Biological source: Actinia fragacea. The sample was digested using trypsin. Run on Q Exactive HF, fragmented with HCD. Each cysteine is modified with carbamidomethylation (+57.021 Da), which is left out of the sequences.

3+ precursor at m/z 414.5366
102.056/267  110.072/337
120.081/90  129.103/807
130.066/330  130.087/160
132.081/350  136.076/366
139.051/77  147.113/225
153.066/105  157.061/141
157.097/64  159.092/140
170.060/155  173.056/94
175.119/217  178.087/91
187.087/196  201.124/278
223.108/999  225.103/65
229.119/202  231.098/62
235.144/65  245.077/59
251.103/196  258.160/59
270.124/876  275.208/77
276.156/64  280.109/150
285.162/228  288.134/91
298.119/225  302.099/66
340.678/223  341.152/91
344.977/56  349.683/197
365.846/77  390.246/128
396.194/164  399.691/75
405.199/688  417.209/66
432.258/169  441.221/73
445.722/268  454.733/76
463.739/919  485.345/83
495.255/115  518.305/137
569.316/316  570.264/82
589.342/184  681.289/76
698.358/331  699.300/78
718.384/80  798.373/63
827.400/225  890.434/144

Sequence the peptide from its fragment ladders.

The precursor m/z of 414.5366 at charge 3+ translates to a neutral mass of 1240.588 Da.

We read the y series from the C-terminus, starting from water plus a proton (19.018):
y1 147.113: +128.095 = K
y2 276.156: +129.043 = E
y3 432.258: +156.102 = R
y4 569.316: +137.058 = H
y5 698.358: +129.042 = E
y6 827.400: +129.042 = E
Delta mass, final y ion to intact peptide (MH+): 414.20 = a gap, not read here

That gives <414.20>EEHREK; these steps do not settle the rest.

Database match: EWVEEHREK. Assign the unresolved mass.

Gap 414.20 -> EWV (414.190)
Total: 1240.584 Da calculated, 1240.588 Da from the precursor.

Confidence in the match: 99%
Peaks accounted for: 102.056 (a1) | 110.072 (immonium H) | 129.103 (y1-H2O) | 130.087 (y1-NH3) | 147.113 (y1) | 159.092 (immonium W) | 276.156 (y2) | 285.162 (y4^2) | 288.134 (a2) | 298.119 (b2-H2O) | 340.678 (y5-H2O^2) | 349.683 (y5^2) | 405.199 (y6-H2O^2) | 432.258 (y3) | 454.733 (y7-H2O^2) | 463.739 (y7^2) | 569.316 (y4) | 698.358 (y5) | 827.400 (y6)